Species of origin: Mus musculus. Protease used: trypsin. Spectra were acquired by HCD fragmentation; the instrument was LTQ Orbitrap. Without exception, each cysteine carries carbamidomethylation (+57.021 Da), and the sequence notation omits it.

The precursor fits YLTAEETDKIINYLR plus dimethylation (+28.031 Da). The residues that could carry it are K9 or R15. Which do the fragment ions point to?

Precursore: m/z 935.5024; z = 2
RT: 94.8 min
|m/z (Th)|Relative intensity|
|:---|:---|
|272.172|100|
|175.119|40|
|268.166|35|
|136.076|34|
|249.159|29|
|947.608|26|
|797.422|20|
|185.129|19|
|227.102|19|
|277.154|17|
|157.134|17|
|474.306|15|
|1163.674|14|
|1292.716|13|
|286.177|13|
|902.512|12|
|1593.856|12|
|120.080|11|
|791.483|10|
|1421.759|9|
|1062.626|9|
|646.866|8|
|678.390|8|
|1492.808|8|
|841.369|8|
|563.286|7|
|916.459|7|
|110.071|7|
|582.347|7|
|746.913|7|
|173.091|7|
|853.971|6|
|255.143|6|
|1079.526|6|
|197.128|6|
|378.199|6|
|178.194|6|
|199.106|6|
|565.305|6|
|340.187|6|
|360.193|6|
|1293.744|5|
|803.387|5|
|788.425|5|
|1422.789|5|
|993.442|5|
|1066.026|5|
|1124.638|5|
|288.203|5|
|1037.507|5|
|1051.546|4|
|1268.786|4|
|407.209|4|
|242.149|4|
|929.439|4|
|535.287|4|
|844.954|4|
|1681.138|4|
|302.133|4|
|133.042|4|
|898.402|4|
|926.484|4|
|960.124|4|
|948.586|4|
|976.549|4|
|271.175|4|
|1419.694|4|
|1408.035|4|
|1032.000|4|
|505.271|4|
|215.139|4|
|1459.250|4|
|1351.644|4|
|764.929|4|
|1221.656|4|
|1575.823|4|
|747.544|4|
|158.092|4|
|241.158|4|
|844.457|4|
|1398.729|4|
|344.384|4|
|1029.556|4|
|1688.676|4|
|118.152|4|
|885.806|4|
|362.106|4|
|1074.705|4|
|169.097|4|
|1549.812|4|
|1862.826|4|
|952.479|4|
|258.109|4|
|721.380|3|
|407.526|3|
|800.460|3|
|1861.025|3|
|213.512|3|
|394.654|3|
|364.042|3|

YLTAEETDK(me2)IINYLR, modified at K9. There is a fit between y1+ at 175.119, y5+ at 678.390 and y6+ at 791.483 and K9, and none between y1+ at 175.119, y5+ at 678.390 and y6+ at 791.483 and R15.

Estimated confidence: fairly confident, 90%
Peak annotations: y1+ = 175.119, LTA-H2O internal = 268.166, imm. Y = 136.076, a2+ = 249.159, y7+ = 947.608, y13++ = 797.422, b2+ = 277.154, y7++ = 474.306, y9+ = 1163.674, y10+ = 1292.716, LTA internal = 286.177, y13+ = 1593.856, y6+ = 791.483, y11+ = 1421.759, y8+ = 1062.626, y10++ = 646.866, y5+ = 678.390, y12+ = 1492.808, y9++ = 582.347, y12++ = 746.913, TA internal = 173.091, y14++ = 853.971, b9+ = 1079.526, LT-H2O internal = 197.128, b3+ = 378.199, y4+ = 565.305, b3-H2O+ = 360.193, y13-H2O++ = 788.425, y2+ = 288.203, y14-H2O++ = 844.954, TAE internal = 302.133, precursor-H2O++ = 926.484, y2-NH3+ = 271.175, LT internal = 215.139, y13-H2O+ = 1575.823, y1-NH3+ = 158.092